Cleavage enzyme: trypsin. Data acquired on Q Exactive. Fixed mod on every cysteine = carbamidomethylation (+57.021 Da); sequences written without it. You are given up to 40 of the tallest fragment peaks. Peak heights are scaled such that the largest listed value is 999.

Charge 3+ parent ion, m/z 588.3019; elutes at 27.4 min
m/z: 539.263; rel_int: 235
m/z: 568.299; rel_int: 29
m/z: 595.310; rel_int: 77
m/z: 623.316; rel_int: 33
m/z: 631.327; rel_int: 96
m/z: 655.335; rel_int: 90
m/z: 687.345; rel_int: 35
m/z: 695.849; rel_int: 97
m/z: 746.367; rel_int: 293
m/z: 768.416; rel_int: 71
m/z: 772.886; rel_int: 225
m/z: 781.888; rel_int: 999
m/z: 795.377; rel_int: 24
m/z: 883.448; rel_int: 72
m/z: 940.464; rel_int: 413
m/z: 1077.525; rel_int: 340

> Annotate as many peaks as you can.
y(4): 568.30
y(5): 655.34
y(6): 768.42
y(7): 883.45
y(8): 940.46
y(9): 1077.53
y(9)(2+): 539.26
y(11)(2+): 631.33
y(12)(2+): 695.85
y(13)(2+): 746.37
y(14)(2+): 781.89
y(14)-18(2+): 772.89

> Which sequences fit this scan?
SIATEALHGDISQHQR [confident, 99%]

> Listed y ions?
y4, y5, y6, y7, y8, y9, y11, y12, y13 and y14.

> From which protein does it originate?
DEAD-box ATP-dependent RNA helicase 3, chloroplastic (RH3, Q8L7S8), residues 374 to 389 (shared; other genes: 3).

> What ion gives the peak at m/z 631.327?
The ion y(11)(2+) accounts for m/z 631.327: the last 11 residues (ALHGDISQHQR), charge 2+.